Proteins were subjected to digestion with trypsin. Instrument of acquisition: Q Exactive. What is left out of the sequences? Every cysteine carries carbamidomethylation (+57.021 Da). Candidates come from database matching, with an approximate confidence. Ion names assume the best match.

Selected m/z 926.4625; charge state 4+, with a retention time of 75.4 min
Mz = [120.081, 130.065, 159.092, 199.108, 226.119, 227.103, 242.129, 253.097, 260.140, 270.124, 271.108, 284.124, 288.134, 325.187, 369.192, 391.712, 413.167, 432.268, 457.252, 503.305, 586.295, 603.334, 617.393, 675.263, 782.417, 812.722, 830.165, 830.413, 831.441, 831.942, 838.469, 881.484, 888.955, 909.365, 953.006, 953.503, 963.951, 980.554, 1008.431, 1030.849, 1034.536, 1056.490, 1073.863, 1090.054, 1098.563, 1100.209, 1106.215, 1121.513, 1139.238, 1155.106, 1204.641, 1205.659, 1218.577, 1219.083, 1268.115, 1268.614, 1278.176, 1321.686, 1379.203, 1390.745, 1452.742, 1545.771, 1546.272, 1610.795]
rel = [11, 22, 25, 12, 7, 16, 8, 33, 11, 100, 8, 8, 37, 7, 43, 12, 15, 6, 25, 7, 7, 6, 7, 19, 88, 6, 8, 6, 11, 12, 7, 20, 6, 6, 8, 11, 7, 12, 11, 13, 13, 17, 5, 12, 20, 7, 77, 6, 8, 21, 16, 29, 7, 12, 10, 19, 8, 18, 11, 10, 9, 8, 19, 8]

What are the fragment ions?
- 120.081: imm. F
- 159.092: imm. W
- 199.108: internal PE-CO
- 226.119: internal QP
- 227.103: internal PE
- 260.140: a2
- 270.124: b2-H2O
- 284.124: internal PEG
- 288.134: b2
- 325.187: internal PQV
- 369.192: b3-H2O
- 391.712: y7++
- 413.167: internal PEGE
- 457.252: y4
- 586.295: y5
- 603.334: y11++
- 675.263: internal PEGEFD
- 782.417: y7
- 831.441: y15++
- 831.942: y15++ isotope
- 881.484: y8
- 888.955: y16++
- 953.006: y17++
- 953.503: y17++ isotope
- 980.554: y9
- 1030.849: y27+++
- 1034.536: y18++
- 1073.863: y28+++
- 1090.054: y19-NH3++
- 1098.563: y19++
- 1106.215: y29+++
- 1139.238: y30+++
- 1155.106: y20++
- 1204.641: y21++
- 1205.659: y11
- 1278.176: y22++
- 1321.686: y23++
- 1379.203: y24++
- 1390.745: y13
- 1452.742: y25++
- 1545.771: y27++
- 1546.272: y27++ isotope

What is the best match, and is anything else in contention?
{"WTVPEGEFDSFVIQYKDRDGQPQVVPVEGPQR": "99%"}